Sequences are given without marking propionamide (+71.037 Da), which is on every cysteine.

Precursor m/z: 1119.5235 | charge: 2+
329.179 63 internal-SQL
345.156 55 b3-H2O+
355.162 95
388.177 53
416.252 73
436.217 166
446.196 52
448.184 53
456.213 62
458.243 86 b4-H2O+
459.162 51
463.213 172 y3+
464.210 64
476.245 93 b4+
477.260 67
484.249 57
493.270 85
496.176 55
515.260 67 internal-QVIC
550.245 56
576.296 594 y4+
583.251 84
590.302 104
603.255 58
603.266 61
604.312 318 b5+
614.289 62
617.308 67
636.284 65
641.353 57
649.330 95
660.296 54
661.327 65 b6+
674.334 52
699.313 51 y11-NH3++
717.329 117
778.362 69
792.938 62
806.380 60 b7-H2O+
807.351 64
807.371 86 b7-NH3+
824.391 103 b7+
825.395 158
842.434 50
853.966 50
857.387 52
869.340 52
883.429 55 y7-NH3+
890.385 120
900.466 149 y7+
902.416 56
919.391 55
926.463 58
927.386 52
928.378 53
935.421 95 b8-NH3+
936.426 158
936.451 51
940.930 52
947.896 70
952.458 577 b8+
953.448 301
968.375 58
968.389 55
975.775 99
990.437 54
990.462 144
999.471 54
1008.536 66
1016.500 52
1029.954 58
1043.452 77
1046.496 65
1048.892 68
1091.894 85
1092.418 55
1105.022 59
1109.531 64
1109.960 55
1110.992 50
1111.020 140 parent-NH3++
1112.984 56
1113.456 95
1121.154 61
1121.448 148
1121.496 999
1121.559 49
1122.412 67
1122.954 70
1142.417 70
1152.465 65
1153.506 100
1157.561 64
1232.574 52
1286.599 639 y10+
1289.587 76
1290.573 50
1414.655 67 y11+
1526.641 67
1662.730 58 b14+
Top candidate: FSQLQGYQPCDPQVICNR
Confidence in the match: 90%
Also possible: none
Elemental formula: C96H148N28O30S2
Calculated monoisotopic mass: 2237.0358 Da
Precursor error: -1.5 ppm
Matched intensity: 35%
Backbone bonds with an ion: 8 of 17
Organism: Homo sapiens
Neutral mass: 2237.032 Da
Residues whose order the peaks leave open: F1-L4, P9-D11, P12-V14, C16-R18

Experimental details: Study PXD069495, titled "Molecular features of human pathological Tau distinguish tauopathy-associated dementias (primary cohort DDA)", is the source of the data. Organism of origin: Homo sapiens. Sample conditions: material: cerebral cortex; clinical group: Alzheimer disease; extract: sarkosyl-insoluble fraction. Digested with trypsin. The measurements were made on timsTOF Pro.